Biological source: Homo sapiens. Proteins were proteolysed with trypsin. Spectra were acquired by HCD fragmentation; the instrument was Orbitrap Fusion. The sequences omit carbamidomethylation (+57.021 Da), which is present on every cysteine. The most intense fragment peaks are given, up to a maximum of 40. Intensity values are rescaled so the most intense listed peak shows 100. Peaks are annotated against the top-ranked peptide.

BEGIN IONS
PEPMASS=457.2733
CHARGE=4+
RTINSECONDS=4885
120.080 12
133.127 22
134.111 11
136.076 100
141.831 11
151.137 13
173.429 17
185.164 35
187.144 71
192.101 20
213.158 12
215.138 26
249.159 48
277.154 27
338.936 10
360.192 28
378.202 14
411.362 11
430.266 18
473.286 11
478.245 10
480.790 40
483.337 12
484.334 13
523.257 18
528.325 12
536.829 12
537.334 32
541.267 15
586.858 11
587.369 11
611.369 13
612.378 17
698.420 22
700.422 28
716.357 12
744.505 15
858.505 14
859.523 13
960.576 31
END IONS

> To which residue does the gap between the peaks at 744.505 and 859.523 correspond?
Gap: 115.018 | Match: aspartate (D) | Residue mass: 115.027

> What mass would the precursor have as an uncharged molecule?
1825.064 Da, calculated as (m/z − 1.00728) × 4.

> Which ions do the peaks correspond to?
{"151.137": "y1+", "483.337": "y4+", "612.378": "y5+", "744.505": "y6+", "859.523": "y7+", "430.266": "y7++", "960.576": "y8+", "480.790": "y8++", "537.334": "y9++", "586.858": "y10++", "277.154": "b2+", "541.267": "b4+", "133.127": "y1-H2O+", "134.111": "y1-NH3+", "528.325": "y9-H2O++", "523.257": "b4-H2O+", "249.159": "a2+", "185.164": "LV-CO internal", "187.144": "TL-CO internal", "213.158": "LV internal", "215.138": "TL internal", "360.192": "LYT-H2O internal", "378.202": "LYT internal", "478.245": "TDK[Label:2H(4)]E internal", "136.076": "imm(Y)"}

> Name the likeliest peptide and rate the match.
  YLYTLVITDK[Label:2H(4)]EK[Label:2H(4)]AEK[Label:2H(4)] (prob. 0.98)

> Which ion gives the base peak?
The peak at m/z 136.076 is the ion imm(Y), which here means the immonium ion of tyrosine.